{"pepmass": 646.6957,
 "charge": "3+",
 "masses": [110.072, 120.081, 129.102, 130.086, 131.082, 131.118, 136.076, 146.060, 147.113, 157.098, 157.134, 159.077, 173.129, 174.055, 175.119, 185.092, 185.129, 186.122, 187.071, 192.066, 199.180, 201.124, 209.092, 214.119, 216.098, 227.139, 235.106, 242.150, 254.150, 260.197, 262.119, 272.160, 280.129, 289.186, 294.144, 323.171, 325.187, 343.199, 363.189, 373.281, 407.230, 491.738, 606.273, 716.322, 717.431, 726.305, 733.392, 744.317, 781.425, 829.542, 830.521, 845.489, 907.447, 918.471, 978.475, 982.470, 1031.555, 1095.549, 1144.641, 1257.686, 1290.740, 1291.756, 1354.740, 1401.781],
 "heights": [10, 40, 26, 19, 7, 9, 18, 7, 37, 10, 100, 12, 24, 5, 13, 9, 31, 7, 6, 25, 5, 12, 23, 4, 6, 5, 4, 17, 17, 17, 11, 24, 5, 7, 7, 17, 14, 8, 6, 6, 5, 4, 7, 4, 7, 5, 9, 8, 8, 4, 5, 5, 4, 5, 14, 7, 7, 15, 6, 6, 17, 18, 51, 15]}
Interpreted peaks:
ion	m/z
imm. H	110.072
y1-H2O	129.102
y1-NH3	130.086
SA-CO internal	131.082
y1	147.113
a2	157.134
SA internal	159.077
IS-CO internal	173.129
b2	185.129
IS internal	201.124
LQ internal	242.150
b3-H2O	254.150
y2	260.197
b3	272.160
b4-H2O	325.187
b4	343.199
y3	373.281
y13-NH3 2+	733.392
y7	829.542
y11	1257.686
y12-CH4SO	1290.740
y12	1354.740
Possible peptides:
1. AISALQPGM[+15.9949]SHTILELLK | 0.99
Mods: oxidation on M9
Error: -0.2 ppm
Intensity explained: 54%
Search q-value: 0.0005
Residues the ladder does not order: A1-I2, L5-Q6, G8-H11, T12-E15

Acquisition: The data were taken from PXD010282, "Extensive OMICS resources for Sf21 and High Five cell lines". Species listed for the study: Spodoptera frugiperda and Trichoplusia ni. Recorded for this sample: strain: Sf21; material: cells; extract: tryptic peptides, high pH reversed-phase prefractionated; method: MaxQuant Andromeda peak list, HCD FTMS. Proteins were proteolysed with trypsin. Fragment m/z values are singly charged equivalents where a charge could be assigned, and as recorded otherwise.